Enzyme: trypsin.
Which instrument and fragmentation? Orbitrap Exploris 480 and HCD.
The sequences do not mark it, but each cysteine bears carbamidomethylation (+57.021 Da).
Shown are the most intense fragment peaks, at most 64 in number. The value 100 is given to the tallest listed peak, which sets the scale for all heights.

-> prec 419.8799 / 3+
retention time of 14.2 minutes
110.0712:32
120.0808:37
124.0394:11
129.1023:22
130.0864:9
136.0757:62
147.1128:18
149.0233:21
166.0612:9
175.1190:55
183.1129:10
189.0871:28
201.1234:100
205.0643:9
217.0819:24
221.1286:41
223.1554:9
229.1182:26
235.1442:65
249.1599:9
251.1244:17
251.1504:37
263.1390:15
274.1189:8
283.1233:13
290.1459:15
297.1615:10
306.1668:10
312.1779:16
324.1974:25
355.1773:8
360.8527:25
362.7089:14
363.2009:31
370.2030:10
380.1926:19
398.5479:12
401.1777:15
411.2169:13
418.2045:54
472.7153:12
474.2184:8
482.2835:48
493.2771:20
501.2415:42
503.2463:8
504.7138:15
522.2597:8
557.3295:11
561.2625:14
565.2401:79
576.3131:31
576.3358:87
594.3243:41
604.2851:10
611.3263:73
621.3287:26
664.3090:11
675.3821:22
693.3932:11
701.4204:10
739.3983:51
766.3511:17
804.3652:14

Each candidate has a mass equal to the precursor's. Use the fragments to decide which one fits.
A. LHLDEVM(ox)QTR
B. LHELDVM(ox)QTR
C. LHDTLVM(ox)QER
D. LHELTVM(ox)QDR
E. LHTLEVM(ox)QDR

The peptide is LHELTVM(ox)QDR (D). The b and y ions that match come to 2 for A, 4 for B, 2 for C, 11 for D and 9 for E.

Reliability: high
Assigned peaks: 110.0712 immonium H; 175.1190 y1; 223.1554 a2; 251.1244 y4-CH4SO++; 251.1504 b2; 274.1189 y4-H2O++; 283.1233 y4++; 290.1459 y2; 380.1926 b3; 398.5479 precursor-CH4SO+++; 401.1777 y3-NH3; 418.2045 y3; 493.2771 b4; 501.2415 y4-CH4SO; 565.2401 y4; 576.3131 b5-H2O; 594.3243 b5; 664.3090 y5; 675.3821 b6-H2O; 693.3932 b6